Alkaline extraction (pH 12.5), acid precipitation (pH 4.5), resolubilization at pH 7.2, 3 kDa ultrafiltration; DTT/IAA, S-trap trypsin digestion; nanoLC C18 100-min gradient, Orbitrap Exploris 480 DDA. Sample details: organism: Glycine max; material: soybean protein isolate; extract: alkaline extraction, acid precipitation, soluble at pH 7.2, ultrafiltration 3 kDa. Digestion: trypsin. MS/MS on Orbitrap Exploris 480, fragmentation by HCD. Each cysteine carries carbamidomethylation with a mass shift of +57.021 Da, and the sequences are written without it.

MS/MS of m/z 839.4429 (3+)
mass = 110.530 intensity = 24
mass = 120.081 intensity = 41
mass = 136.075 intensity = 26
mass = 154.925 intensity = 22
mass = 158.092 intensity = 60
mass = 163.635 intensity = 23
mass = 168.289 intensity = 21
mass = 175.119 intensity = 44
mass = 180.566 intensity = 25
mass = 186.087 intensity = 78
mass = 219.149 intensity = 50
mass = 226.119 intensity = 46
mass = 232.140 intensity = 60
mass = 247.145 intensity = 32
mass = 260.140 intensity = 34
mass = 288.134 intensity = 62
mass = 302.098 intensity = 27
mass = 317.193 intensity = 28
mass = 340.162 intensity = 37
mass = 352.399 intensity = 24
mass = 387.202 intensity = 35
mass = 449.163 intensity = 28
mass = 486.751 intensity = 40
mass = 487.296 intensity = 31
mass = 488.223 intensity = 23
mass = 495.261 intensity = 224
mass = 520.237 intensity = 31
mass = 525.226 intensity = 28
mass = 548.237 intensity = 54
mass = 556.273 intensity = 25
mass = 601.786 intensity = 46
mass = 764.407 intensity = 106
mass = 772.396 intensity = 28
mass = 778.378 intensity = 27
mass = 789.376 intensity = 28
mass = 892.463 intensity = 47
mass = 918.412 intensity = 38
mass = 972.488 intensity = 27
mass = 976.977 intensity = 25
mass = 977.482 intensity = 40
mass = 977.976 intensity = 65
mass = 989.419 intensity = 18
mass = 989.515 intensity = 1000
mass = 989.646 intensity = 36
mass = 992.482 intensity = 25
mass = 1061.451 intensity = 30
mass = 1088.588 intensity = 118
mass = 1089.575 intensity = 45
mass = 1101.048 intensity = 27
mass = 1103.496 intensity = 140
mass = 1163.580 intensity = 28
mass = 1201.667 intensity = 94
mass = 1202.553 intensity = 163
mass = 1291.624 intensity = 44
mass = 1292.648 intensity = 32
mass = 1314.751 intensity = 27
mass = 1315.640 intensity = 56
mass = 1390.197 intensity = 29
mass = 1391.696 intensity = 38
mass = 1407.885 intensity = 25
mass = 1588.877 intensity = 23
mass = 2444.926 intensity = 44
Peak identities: no ion series assigned
Match: unassigned